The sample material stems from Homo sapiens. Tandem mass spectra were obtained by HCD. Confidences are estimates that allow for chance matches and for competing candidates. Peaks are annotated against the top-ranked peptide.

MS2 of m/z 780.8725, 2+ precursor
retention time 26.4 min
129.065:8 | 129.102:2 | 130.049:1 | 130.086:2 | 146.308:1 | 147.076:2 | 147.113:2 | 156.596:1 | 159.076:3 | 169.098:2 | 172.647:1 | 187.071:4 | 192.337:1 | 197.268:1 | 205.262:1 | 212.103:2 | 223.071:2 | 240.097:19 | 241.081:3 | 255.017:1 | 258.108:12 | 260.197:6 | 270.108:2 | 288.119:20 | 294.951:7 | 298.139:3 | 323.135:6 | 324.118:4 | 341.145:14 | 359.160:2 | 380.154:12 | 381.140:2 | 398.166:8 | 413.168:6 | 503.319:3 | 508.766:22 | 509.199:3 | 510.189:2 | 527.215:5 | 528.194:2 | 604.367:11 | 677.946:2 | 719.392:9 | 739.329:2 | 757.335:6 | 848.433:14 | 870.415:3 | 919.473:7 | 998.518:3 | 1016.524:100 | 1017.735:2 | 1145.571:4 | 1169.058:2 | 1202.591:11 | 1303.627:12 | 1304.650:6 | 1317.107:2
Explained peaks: y1-H2O at 129.102; y1-NH3 at 130.086; y1 at 147.113; int. TG at 159.076; int. PA at 169.098; int. GE at 187.071; b2-H2O at 240.097; b2-NH3 at 241.081; b2 at 258.108; y2 at 260.197; int. TGE-H2O at 270.108; int. TGE at 288.119; int. EPA at 298.139; b3-H2O at 341.145; b3 at 359.160; b4-H2O at 398.166; int. PAED at 413.168; y5 at 503.319; y10++ at 508.766; b5-H2O at 527.215; b5-NH3 at 528.194; y6 at 604.367; y7 at 719.392; y8 at 848.433; y9 at 919.473; y10-H2O at 998.518; y10 at 1016.524; y11 at 1145.571; y12 at 1202.591; y13 at 1303.627
Call: EQTGEPAEDTSGVIK (0.99)
Molecular formula: C64H105N17O28
Share of listed intensity explained: 78%
Cleavages seen: 11 of 14
Neutral mass: 1559.730 Da
Residues the ladder does not order: E1-Q2, S11-V13